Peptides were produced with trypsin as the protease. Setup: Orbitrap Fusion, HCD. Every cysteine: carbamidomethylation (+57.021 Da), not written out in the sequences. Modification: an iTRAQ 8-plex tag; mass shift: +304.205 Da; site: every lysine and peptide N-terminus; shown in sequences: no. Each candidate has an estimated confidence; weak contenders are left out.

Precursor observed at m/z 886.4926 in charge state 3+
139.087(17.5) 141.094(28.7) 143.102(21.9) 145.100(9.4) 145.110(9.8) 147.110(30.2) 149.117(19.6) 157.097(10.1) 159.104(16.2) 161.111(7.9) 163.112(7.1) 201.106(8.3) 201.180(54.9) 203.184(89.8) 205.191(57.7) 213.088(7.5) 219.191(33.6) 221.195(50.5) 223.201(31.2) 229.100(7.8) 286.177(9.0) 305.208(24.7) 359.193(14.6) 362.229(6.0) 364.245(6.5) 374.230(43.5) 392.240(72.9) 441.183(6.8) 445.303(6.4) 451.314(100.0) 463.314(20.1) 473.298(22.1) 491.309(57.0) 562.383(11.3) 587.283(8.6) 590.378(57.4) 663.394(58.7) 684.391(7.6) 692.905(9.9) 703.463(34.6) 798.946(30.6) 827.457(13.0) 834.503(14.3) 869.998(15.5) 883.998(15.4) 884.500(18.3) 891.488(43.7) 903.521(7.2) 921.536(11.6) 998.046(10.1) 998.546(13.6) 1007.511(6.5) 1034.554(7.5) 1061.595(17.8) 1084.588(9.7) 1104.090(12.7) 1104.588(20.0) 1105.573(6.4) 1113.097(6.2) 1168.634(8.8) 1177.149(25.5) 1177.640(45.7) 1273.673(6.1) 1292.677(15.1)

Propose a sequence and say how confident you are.
SVVLMSHLGRPDGIPMPDK
Conf.: 99%

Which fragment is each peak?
{"451.314": "y1", "392.240": "b1", "663.394": "y3", "590.378": "b3", "491.309": "b2", "891.488": "y5", "703.463": "b4", "798.946": "b12^2", "473.298": "b2-18", "463.314": "a2", "1104.588": "b18^2 M+1", "884.500": "b14^2 M+1", "1061.595": "y7", "883.998": "b14^2", "834.503": "b5", "998.546": "b16^2 M+1", "827.457": "b13^2", "1104.090": "b18^2", "921.536": "b6", "562.383": "a3", "998.046": "b16^2", "692.905": "b10^2", "201.106": "PM-28 internal", "229.100": "PM internal", "684.391": "b10-17^2", "213.088": "PD internal", "1034.554": "y16^2", "903.521": "b6-18", "364.245": "a1", "1273.673": "y9"}

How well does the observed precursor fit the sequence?
With a calculated m/z of 886.4958, the error comes to -3.6 ppm.

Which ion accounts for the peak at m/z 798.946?
m/z 798.946 is due to b12^2, that is, the first 12 residues (SVVLMSHLGRPD), charge 2+.

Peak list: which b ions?
b1, b2, b3, b4, b5, b6, b10, b12, b13, b14, b16 and b18.